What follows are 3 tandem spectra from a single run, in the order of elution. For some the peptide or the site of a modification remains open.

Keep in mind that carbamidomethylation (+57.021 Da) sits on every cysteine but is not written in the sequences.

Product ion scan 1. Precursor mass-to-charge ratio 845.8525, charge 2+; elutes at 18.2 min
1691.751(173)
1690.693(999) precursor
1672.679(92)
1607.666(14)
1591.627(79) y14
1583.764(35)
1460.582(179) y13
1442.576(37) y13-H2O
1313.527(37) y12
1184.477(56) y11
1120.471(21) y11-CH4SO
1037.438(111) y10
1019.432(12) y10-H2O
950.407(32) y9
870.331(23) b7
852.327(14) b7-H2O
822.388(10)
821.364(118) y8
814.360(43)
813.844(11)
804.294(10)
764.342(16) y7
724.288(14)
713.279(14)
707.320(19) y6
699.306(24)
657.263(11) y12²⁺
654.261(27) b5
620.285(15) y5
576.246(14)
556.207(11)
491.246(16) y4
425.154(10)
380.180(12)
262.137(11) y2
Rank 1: VMFEM(ox)SEGGSETQDK
Confidence in the match: 0.99
Mods: oxidation on M5; Error: +2.5 ppm; Share of listed intensity explained: 79%; Order not shown by the fragments: T12-Q13, D14-K15

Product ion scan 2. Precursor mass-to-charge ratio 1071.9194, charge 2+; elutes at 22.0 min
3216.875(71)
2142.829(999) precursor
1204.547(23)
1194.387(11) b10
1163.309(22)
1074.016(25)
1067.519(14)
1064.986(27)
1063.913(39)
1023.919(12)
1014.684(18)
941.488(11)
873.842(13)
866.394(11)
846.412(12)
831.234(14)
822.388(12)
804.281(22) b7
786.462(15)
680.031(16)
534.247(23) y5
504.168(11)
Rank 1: GCVDENECETMQGVCGAAR
Confidence in the match: 0.60

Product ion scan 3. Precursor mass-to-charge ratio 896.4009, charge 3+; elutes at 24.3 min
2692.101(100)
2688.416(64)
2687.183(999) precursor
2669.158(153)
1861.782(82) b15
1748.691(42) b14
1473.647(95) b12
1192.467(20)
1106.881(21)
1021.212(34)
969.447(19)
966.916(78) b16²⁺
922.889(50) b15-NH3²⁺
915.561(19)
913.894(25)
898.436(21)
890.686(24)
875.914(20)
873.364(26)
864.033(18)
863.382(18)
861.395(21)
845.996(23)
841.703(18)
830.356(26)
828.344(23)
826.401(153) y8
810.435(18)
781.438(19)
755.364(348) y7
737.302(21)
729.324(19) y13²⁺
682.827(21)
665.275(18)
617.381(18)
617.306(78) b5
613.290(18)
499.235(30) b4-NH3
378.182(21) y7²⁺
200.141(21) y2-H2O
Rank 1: KWSNTPQCIDENDCIAPDNPNAK
Confidence in the match: 0.90
Mods: only the fixed ones; Error: +2.1 ppm; Share of listed intensity explained: 71%; Source protein: Sushi domain-containing protein (LOC110509015, A0A8C7RRS6); Order not shown by the fragments: K1-T5, P6-D10, E11-N12, D13-C14, P17-K23

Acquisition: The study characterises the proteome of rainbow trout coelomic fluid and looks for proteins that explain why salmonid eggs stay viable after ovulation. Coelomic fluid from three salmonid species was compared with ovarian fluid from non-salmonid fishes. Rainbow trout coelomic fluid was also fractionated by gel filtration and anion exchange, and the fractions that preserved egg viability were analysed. Conditions of this sample: organism: Oncorhynchus mykiss. Digestion: trypsin. Mass spectrometer: timsTOF Pro.